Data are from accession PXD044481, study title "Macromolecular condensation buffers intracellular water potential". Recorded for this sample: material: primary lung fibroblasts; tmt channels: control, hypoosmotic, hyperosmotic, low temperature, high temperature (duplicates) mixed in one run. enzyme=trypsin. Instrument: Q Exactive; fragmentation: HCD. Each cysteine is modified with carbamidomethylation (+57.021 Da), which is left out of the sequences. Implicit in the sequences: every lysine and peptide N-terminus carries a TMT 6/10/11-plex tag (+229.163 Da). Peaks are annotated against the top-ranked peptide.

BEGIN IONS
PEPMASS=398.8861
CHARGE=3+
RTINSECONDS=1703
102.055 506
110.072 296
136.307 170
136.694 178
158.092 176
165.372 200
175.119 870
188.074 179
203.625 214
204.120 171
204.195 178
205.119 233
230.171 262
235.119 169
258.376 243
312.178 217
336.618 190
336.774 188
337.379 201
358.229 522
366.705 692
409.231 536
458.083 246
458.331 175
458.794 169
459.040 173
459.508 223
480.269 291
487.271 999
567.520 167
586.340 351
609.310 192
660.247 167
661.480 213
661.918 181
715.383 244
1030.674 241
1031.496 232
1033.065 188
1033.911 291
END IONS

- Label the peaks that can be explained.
  175.119 (y1+ +R); 312.178 (y2+ +H); 409.231 (y3+ +P); 205.119 (y3++); 480.269 (y4+ +A); 609.310 (y5+ +E); 358.229 (b1+ +Q); 487.271 (b2+ +E); 586.340 (b3+ +V); 715.383 (b4+ +E); 158.092 (y1-NH3+); 235.119 (PH internal); 102.055 (immonium E); 110.072 (immonium H); 230.171 (intact tag)

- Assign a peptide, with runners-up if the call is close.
  QEVEAPHR [99%]

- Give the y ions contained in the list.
  y1, y2, y3, y4 and y5.